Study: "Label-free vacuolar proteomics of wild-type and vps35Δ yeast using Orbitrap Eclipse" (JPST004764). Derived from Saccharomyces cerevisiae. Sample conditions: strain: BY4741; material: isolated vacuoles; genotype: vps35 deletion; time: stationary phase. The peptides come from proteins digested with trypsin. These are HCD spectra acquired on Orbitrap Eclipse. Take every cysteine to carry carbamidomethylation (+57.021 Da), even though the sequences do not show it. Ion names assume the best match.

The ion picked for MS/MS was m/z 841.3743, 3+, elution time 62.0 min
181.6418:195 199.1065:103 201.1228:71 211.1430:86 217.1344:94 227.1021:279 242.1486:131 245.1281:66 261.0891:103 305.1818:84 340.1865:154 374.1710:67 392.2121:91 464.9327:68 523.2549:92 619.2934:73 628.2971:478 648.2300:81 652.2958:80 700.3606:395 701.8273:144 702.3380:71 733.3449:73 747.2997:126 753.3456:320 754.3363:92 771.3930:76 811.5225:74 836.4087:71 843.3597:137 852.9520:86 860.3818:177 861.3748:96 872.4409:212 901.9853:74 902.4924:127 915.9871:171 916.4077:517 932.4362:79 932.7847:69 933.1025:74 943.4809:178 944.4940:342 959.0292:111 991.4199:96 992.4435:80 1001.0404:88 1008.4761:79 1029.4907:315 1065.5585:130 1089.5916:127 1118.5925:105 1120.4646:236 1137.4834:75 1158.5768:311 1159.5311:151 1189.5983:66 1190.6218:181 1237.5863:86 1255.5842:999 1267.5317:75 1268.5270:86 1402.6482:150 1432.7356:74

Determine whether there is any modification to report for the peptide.
Yes, the peptide has oxidation on M4.

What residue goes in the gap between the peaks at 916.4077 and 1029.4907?
The gap amounts to 113.0830; the matching residue is leucine or isoleucine (L/I) at residue mass 113.0841.

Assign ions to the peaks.
199.1065 (int(PE-CO)), 217.1344 (int(FP-CO)), 227.1021 (int(PE)), 245.1281 (int(FP)), 261.0891 (int(ME)), 305.1818 (y3), 340.1865 (int(PEL)), 374.1710 (int(EFP)), 392.2121 (y4), 523.2549 (y5), 619.2934 (y11-H2O(2+)), 628.2971 (y11(2+)), 648.2300 (b6), 652.2958 (y6), 701.8273 (y12(2+)), 733.3449 (int(PELYTE)), 747.2997 (b7), 753.3456 (y7), 843.3597 (b8-NH3), 860.3818 (b8), 916.4077 (y8), 991.4199 (b9), 1029.4907 (y9), 1120.4646 (b10), 1237.5863 (y11-H2O), 1255.5842 (y11), 1267.5317 (b11), 1268.5270 (b11 M+1), 1402.6482 (y12)

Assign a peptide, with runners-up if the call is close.
GNEM(ox)AEVLMEFPELYTEMSGTK
Certainty: high, 99%

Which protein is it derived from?
V-type proton ATPase catalytic subunit A (VMA1, P17255), residues 742 to 763.

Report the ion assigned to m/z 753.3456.
The peak at m/z 753.3456 is assigned to y7, which represents the last 7 residues (TEMSGTK), charge 1+.

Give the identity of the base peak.
The signal at m/z 1255.5842 corresponds to y11, namely the last 11 residues (PELYTEMSGTK), charge 1+.

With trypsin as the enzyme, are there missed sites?
Missed sites: 0.